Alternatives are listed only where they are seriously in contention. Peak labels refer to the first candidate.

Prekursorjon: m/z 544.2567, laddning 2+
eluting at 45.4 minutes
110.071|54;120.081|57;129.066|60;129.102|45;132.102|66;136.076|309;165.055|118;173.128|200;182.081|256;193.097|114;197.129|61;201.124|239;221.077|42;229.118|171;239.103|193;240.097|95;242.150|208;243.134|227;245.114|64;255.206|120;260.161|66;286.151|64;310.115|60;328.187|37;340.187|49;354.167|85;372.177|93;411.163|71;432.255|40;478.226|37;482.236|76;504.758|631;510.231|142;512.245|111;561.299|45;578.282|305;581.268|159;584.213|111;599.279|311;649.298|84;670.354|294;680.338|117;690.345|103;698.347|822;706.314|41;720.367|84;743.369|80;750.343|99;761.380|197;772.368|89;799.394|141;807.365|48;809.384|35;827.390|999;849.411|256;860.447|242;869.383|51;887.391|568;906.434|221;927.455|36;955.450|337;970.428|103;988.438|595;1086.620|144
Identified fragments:
182.081  y1 +Y
239.103  y2 +G
578.282  y5 +PLE
772.368  y7 +GH
887.391  y8 +D
988.438  y9 +T
201.124  b2 +VT
510.231  b5 +DGH
720.367  b7 +PL
849.411  b8 +E
906.434  b9 +G
869.383  y8-H2O
970.428  y9-H2O
173.128  a2
482.236  a5
310.115  int DGH
340.187  int PLE
411.163  int TDGH
110.071  Imm-H
136.076  Imm-Y
Possible identities:
#1 VTDGHPLEGY	99%
Mods: none; Chemical formula: C48H70N12O17; Calculated mass: 1086.4982 Da; Precursor mass error: +0.6 ppm; Bond coverage: 7 of 9; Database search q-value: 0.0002; Protein match: Collagen alpha-1(VI) chain (COL6A1, P12109); Protein positions: 156-165; Taxon: Homo sapiens; Precursor neutral mass: 1086.499 Da; Order not fixed by the main ion series: G4-H5, P6-L7

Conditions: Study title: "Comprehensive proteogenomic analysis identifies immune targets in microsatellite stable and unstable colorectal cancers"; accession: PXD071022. Material from Homo sapiens was analysed. The sample: material: primary tumor tissue (colon); clinical group: colorectal adenocarcinoma; extract: HLA class I peptides (W6/32 immunoprecipitation). No digest: the peptides were measured without adding a protease. The experiment used Orbitrap Ascend as its mass spectrometer.